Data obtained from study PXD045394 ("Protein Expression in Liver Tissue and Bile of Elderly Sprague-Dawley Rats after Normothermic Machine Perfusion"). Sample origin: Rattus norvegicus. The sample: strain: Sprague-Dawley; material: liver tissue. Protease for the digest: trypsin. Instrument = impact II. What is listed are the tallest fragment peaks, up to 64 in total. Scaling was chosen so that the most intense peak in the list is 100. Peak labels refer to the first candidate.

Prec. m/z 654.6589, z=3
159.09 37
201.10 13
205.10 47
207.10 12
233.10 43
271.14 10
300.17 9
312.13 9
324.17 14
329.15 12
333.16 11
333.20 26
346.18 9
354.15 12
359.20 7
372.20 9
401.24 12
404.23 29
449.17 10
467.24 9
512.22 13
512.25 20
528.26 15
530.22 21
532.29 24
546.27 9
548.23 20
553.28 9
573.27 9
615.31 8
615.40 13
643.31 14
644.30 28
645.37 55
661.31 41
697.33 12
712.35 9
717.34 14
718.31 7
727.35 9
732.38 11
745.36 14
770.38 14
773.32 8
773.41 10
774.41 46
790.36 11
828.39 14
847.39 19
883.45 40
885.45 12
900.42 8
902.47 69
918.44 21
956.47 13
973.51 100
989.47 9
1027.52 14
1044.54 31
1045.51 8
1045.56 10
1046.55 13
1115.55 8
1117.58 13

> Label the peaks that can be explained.
immonium W 159.09, a2 205.10, b2 233.10, y2 333.20, b3 346.18, y3 404.23, b5-H2O 530.22, y4 532.29, b5 548.23, b6-H2O 643.31, y5 645.37, b6 661.31, y6 774.41, b7 847.39, y7-NH3 885.45, b8-H2O 900.42, y7 902.47, b8 918.44, y8-NH3 956.47, y8 973.51, b9 989.47, y9-NH3 1027.52, y9 1044.54

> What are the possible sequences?
TMLDSLWAAAQELQAWK
Estimated probability: 0.99

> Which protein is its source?
Triokinase/FMN cyclase (Tkfc, Q4KLZ6), residues 494 to 510.

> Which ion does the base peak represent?
m/z 973.51 is assigned as y8, that is, the last 8 residues (AQELQAWK), charge 1+.

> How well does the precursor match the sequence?
Theoretical m/z = 654.6645, thus error = -8.6 ppm.